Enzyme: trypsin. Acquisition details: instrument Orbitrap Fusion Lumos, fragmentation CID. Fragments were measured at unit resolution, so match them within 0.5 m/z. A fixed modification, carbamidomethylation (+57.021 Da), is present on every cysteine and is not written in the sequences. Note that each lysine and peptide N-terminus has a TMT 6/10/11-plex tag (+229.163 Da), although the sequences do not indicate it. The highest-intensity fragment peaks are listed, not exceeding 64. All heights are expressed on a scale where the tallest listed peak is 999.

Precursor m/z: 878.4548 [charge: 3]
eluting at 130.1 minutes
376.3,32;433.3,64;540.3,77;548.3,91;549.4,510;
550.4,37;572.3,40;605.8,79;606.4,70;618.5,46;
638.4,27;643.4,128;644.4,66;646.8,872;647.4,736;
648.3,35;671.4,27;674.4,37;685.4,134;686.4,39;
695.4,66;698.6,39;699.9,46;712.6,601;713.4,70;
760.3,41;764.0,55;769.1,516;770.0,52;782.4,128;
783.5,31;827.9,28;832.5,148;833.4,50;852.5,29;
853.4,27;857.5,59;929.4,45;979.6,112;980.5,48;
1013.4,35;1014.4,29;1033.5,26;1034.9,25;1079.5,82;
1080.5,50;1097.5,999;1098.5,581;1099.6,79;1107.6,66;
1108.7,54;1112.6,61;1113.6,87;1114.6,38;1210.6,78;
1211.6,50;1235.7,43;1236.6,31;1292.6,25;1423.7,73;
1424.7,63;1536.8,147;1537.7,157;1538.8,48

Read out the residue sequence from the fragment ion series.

Precursor m/z 878.4548 at 3+ works out to 2632.343 Da neutral mass.

y series read C-terminus first; origin at water plus a proton (19.018):
y1 376.3: +357.3 = K(+229.16)
y2 433.3: +57.0 = G
y3 548.3: +115.0 = D
y4 695.4: +147.1 = F
y5 782.4: +87.0 = S
y6 929.4: +147.0 = tentatively F, or M(+15.99)
y8 1097.5: +168.1 = a gap that could be A + P
y9 1210.6: +113.1 = L/I
From the final y ion to the full peptide (MH+): 1422.7 = a gap, left open

b ladder (N-terminus first), start = proton (1.007):
b ion 572.3: +571.3 = a gap that could be R + W, after taking off the terminal +229.16
b ion 685.4: +113.1 = L/I
b ion 832.5: +147.1 = F
b ion 979.6: +147.1 = F
b ion 1107.6: +128.0 = Q
b ion 1235.7: +128.1 = Q
b ion 1292.6: +56.9 = G
b ion 1423.7: +131.1 = M
b ion 1536.8: +113.1 = L/I

Together the steps give {571.3}LFFQQGML{168.1}{147.0}SFDGK, with each open stretch written as its mass. L = Leu or Ile.

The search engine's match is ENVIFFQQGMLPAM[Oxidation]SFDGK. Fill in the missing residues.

[TMT6plex]-ENV weighs 571.317, for the gap of 571.3.
PA weighs 168.090, for the gap of 168.1.
M[Oxidation] weighs 147.035, for the gap of 147.0.
Calculated mass 2632.344 Da; observed 2632.343 Da.

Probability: 0.99
Fragment assignments: y8+ at 1097.5; b9++ at 646.8; b10++ at 712.6; y8+ isotope at 1098.5; b11++ at 769.1; y8++ at 549.4; b11+ isotope at 1537.7; b5+ at 832.5; b11+ at 1536.8; b4+ at 685.4; y5+ at 782.4; b6+ at 979.6; y3+ at 548.3; y8-H2O+ at 1079.5; y9++ at 605.8; y9+ at 1210.6; b10+ at 1423.7; y4+ at 695.4; b7+ at 1107.6; y2+ at 433.3; b10+ isotope at 1424.7; y12++ at 764.0; b7+ isotope at 1108.7; b5+ isotope at 833.4; y9+ isotope at 1211.6; b6+ isotope at 980.5; y11++ at 699.9; y6+ at 929.4; b8+ at 1235.7; b3+ at 572.3; b4+ isotope at 686.4; y1+ at 376.3; y5+ isotope at 783.5; b8+ isotope at 1236.6; y13++ at 827.9; y10++ at 671.4; b9+ at 1292.6